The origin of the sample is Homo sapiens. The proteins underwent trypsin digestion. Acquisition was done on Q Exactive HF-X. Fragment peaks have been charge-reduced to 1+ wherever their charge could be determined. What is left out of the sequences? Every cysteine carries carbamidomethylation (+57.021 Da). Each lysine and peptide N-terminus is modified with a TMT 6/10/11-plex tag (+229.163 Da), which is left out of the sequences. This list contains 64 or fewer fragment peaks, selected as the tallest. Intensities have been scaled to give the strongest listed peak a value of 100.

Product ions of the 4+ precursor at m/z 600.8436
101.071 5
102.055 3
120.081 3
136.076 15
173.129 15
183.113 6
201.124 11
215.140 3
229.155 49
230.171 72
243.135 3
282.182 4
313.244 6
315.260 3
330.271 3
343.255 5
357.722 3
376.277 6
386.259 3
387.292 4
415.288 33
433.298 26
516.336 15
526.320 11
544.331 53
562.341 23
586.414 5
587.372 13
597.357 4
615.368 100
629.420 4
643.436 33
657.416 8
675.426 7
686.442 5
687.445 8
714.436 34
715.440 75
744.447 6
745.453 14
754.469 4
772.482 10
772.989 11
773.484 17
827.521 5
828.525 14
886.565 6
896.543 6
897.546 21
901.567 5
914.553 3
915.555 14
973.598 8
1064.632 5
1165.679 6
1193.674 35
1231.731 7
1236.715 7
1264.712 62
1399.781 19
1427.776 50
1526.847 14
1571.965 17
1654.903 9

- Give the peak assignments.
  - immonium Q, 101.07
- immonium E, 102.06
- immonium Y, 136.08
- intact tag, 230.17
- y(1), 376.28
- y(2)-18, 415.29
- y(2), 433.30
- y(3)-18, 544.33
- y(3), 562.34
- y(4)-18, 657.42
- y(4), 675.43
- b(3), 901.57
- y(7), 973.60
- b(4), 1064.63
- a(5), 1165.68
- b(5), 1193.67
- a(6), 1236.72
- b(6), 1264.71
- a(7), 1399.78
- b(7), 1427.78
- b(8), 1526.85
- b(9), 1654.90

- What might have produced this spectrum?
  1) WKQYEAYVQALEGK [confident]

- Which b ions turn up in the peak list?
  b3, b4, b5, b6, b7, b8 and b9.

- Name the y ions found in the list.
  y1, y2, y3, y4 and y7.